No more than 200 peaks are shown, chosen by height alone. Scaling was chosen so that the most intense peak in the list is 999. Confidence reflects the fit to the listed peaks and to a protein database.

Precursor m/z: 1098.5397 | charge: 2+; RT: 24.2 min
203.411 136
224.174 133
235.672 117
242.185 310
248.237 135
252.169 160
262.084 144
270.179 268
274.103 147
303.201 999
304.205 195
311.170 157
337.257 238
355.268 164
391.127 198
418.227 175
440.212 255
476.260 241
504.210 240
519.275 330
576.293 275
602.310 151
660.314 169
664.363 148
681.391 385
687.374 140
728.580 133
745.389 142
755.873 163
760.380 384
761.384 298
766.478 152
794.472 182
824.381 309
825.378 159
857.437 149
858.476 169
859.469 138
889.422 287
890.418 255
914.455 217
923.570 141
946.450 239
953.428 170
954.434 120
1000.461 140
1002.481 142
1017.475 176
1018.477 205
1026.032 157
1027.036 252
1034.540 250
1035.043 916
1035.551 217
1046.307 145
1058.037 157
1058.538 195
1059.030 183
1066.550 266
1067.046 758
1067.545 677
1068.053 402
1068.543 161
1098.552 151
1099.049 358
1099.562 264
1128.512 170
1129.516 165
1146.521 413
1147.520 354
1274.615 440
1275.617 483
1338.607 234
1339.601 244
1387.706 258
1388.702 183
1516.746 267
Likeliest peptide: LKLNM(+15.99)EIKEQEGTM(+15.99)TDGVK
Probability correct: 99%
PTMs: oxidation on M5 and oxidation on M14; Elemental formula: C91H158N24O34S2; Calculated mass: 2195.0814 Da; Intensity explained: 50%; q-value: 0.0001; Taxon: Flavobacterium johnsoniae; Neutral mass: 2195.065 Da; Residues whose order the peaks leave open: L1-K2, N4-E6, K8-Q10, G12-M14, G17-K19
Assigned peaks: b2-H2O at 224.174, b2 at 242.185, internal-TDG at 274.103, y3 at 303.201, y3 isotope at 304.205, b3-H2O at 337.257, b3 at 355.268, internal-NM(+15.99)E at 391.127, y4 at 418.227, internal-LNM(+15.99)E at 504.210, y5 at 519.275, y6-CH4SO at 602.310, b6-CH4SO at 681.391, b6 at 745.389, y8-CH4SO at 760.380, y8-CH4SO isotope at 761.384, b7-CH4SO at 794.472, y8 at 824.381, y8 isotope at 825.378, b7 at 858.476, y9-CH4SO at 889.422, y9-CH4SO isotope at 890.418, y9 at 953.428, y9 isotope at 954.434, y10-CH4SO at 1017.475, y10-CH4SO isotope at 1018.477, precursor-CH4SO 2+ at 1066.550, y11-CH4SO at 1146.521, y11-CH4SO isotope at 1147.520, y12-CH4SO at 1274.615, y12-CH4SO isotope at 1275.617, y12 at 1338.607, y12 isotope at 1339.601, y13-CH4SO at 1387.706, y13-CH4SO isotope at 1388.702, y14-CH4SO at 1516.746

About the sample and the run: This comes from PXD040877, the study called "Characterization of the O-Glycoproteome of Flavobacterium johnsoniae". Source species: Flavobacterium johnsoniae UW101. Experimental condition: strain: UW101; material: soluble fraction; extract: SDS-PAGE gel bands, trypsin digest. Protease for the digest: trypsin. Acquired on Orbitrap Fusion Lumos.